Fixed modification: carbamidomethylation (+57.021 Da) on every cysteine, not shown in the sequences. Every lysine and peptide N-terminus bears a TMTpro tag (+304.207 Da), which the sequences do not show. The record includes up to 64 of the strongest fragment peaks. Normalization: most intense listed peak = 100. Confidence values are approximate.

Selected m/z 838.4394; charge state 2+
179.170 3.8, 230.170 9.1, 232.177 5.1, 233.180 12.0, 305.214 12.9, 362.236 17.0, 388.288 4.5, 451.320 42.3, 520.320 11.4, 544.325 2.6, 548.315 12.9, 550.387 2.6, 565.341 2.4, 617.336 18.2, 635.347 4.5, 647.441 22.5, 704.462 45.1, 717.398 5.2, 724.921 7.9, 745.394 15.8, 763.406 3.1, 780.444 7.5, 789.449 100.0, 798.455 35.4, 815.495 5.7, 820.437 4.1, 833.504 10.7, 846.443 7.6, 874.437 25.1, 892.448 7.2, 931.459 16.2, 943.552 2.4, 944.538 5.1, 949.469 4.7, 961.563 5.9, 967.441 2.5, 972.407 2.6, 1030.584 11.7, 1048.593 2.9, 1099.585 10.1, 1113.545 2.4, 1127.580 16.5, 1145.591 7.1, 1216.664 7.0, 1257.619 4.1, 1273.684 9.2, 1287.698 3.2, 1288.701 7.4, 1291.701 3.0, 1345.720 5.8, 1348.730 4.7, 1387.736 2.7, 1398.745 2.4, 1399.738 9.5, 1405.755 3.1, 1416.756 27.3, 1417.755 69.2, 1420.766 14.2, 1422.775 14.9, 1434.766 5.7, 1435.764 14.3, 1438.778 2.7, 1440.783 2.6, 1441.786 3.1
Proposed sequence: GWS(+79.97)QEGPVK
Conf.: very strong, 99%
Molecular formula: C60[13C]14H117N14[15N]4O23P | Monoisotopic mass: 1674.8628 Da | Mass error: +0.9 ppm | Protein match: 182 kDa tankyrase-1-binding protein (TNKS1BP1, Q9C0C2) | Location: 219-227 | Neutral mass: 1674.864 Da
Annotated peaks: 451.320 is y1 | 550.387 is y2 | 647.441 is y3 | 704.462 is y4 | 833.504 is y5 | 961.563 is y6 | 362.236 is b1 | 548.315 is b2 | 972.407 is b5 | 815.495 is y5-H2O | 943.552 is y6-H2O | 944.538 is y6-NH3 | 1030.584 is y7-H3PO4 | 1216.664 is y8-H3PO4 | 617.336 is b3-H3PO4 | 745.394 is b4-H3PO4 | 874.437 is b5-H3PO4 | 931.459 is b6-H3PO4 | 1127.580 is b8-H3PO4 | 520.320 is a2 | 789.449 is prec-H3PO4(2+) | 305.214 is tag ion

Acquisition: The sample was sourced from Homo sapiens. The sample: strain: HEC-50B; material: cells; time: 12 days culture; extract: phosphopeptides (Fe-NTA enrichment); mixed conditions: wild type and MAPK14 knockout, 2D monolayer and 3D spheroid; fraction: 1. Protease: trypsin. Acquisition: HCD on Orbitrap Exploris 480.